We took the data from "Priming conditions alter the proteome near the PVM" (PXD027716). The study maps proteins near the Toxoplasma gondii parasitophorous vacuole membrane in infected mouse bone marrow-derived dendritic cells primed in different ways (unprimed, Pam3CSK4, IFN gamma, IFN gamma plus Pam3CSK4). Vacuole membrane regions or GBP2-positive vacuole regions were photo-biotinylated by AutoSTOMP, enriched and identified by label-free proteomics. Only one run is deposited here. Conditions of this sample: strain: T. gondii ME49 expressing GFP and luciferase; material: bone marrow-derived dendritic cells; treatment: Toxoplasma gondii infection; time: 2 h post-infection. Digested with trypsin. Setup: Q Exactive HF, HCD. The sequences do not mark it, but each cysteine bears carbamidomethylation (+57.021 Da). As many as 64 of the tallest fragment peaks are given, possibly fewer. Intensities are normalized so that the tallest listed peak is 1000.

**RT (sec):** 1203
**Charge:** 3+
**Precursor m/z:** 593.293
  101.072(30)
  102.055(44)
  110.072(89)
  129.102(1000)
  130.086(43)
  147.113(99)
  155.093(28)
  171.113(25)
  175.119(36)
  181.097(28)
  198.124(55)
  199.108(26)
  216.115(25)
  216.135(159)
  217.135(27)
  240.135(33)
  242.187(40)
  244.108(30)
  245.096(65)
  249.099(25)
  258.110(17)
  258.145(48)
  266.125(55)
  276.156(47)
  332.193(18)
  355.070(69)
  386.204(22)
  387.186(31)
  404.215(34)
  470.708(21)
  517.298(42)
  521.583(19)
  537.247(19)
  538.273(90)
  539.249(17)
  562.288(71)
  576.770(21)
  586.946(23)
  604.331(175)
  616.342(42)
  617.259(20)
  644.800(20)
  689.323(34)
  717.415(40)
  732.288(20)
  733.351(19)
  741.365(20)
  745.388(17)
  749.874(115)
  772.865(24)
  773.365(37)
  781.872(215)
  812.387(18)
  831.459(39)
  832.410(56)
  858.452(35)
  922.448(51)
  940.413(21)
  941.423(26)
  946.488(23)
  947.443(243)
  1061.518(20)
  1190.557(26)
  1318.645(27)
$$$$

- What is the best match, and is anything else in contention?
  SKPM[+15.9949]KEDN[+0.9840]NLSLQEK (probable, 85%) or SKPM[+15.9949]KEDNN[+0.9840]LSLQEK (unlikely, 10%)
The fragments leave the site open.

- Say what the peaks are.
  101.072 = imm(Q) | 102.055 = imm(E) | 129.102 = y1-H2O | 130.086 = y1-NH3 | 147.113 = y1 | 198.124 = b2-H2O | 199.108 = b2-NH3 | 216.135 = b2 | 217.135 = b2 13C | 258.145 = y2-H2O | 276.156 = y2 | 386.204 = y3-H2O | 387.186 = y3-NH3 | 404.215 = y3 | 517.298 = y4 | 521.583 = y13 3+ | 604.331 = y5 | 617.259 = PM[+15.9949]KED internal | 717.415 = y6 | 732.288 = PM[+15.9949]KEDN[+0.9840] internal | 733.351 = y12 2+ | 749.874 = y13-CH4SO 2+ | 772.865 = y13-H2O 2+ | 773.365 = y13-NH3 2+ | 781.872 = y13 2+ | 831.459 = y7 | 946.488 = y8 | 1061.518 = y9 | 1190.557 = y10 | 1318.645 = y11